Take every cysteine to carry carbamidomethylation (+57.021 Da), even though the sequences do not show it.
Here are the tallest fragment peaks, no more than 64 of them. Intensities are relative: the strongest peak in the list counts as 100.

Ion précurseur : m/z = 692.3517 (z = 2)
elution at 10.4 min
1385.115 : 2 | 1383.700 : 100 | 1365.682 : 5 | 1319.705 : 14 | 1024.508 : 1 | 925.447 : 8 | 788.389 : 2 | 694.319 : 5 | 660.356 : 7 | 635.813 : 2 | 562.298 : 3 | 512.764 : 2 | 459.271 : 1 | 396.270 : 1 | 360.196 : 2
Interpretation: LM[Oxidation]VVHDENGVVR 90%
Modified residues: oxidation on M2
Monoisotopic mass: 1382.6976 Da
Error: -6.3 ppm
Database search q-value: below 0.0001
Source protein: Iron transporter SMF3 (SMF3, Q12078)
Species: Saccharomyces cerevisiae
Neutral mass: 1382.689 Da
Peaks accounted for: 360.196 b3+, 459.271 b4+, 512.764 y9++, 562.298 y10++, 635.813 y11++, 660.356 precursor-CH4SO++, 788.389 y7+, 925.447 y8+, 1024.508 y9+, 1383.700 precursor+

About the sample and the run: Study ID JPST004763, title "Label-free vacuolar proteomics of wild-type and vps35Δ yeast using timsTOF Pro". Taxonomy: Saccharomyces cerevisiae. Isolated vacuoles digested with the iST kit; label-free DDA-PASEF on a timsTOF Pro; searched against UniProt yeast with PEAKS Studio X at 1% FDR. Sample conditions: strain: BY4741; material: isolated vacuoles; genotype: wild type; time: stationary phase. The digesting enzyme was trypsin. The spectra were recorded on timsTOF Pro.